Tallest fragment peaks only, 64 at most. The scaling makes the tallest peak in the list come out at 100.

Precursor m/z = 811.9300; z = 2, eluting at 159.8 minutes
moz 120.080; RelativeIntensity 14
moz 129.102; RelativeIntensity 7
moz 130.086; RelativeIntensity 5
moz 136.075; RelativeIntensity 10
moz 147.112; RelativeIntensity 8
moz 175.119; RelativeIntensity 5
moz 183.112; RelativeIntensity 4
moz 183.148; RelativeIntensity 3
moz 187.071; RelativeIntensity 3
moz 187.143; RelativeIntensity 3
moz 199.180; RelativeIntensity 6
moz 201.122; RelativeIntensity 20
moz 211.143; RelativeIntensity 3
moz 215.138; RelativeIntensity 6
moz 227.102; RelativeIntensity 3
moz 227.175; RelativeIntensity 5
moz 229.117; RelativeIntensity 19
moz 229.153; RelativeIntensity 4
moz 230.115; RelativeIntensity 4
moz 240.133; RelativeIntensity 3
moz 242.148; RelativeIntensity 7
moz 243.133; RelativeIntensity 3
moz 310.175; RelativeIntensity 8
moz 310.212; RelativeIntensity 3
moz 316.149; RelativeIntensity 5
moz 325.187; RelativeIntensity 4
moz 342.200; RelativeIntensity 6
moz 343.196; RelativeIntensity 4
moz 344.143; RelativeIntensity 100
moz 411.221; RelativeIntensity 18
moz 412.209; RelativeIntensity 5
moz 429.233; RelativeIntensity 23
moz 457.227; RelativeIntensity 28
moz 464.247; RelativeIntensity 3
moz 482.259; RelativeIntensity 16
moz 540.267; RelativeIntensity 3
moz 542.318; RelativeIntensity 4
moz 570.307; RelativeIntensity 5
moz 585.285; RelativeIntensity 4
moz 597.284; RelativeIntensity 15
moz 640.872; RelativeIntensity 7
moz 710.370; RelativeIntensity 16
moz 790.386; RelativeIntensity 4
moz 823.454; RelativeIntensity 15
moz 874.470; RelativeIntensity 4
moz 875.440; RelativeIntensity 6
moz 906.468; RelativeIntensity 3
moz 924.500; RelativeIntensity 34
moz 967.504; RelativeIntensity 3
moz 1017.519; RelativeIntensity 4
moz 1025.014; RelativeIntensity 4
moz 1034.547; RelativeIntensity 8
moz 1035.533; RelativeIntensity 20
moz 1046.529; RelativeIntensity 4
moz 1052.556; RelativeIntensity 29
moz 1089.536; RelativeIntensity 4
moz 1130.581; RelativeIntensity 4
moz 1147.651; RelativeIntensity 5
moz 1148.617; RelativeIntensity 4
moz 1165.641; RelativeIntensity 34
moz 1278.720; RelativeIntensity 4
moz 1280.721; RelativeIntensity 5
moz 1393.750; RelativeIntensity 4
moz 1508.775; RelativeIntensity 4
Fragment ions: 147.112 = y1 +K, 310.175 = y2 +Y, 411.221 = y3 +T, 482.259 = y4 +A, 597.284 = y5 +D, 710.370 = y6 +L, 823.454 = y7 +L, 924.500 = y8 +T, 1052.556 = y9 +Q, 1165.641 = y10 +L, 1278.720 = y11 +I, 1393.750 = y12 +D, 1508.775 = y13 +D, 229.117 = b2 +ID, 344.143 = b3 +D, 457.227 = b4 +I, 570.307 = b5 +L, 129.102 = y1-H2O, 130.086 = y1-NH3, 464.247 = y4-H2O, 1034.547 = y9-H2O, 1035.533 = y9-NH3, 1148.617 = y10-NH3, 201.122 = a2, 316.149 = a3, 429.233 = a4, 542.318 = a5, 187.071 = internal-DA, 187.143 = internal-TL-CO, 199.180 = internal-IL-CO, 215.138 = internal-TL, 227.175 = internal-IL, 230.115 = internal-QT, 242.148 = internal-LQ, 325.187 = internal-LQT-H2O, 342.200 = internal-DIL, 343.196 = internal-LQT, 136.075 = immonium Y
Suggested sequence: IDDILQTLLDATYK as its M+1 isotope (0.90)
Molecular formula: C73H120N16O25 | Source protein: Lanosterol 14-alpha demethylase (CYP51A1, Q16850) | Location: 284-297 | Organism: Homo sapiens | Observed mass: 1621.845 Da (M+1 peak) | Order not fixed by the main ion series: none

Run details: The material is from Homo sapiens. Recorded for this sample: run type: fraction series; strain: HEK293; material: cells; dose: 1 mg peptide; fraction: 01. The proteins underwent trypsin digestion. Fragmentation technique: HCD.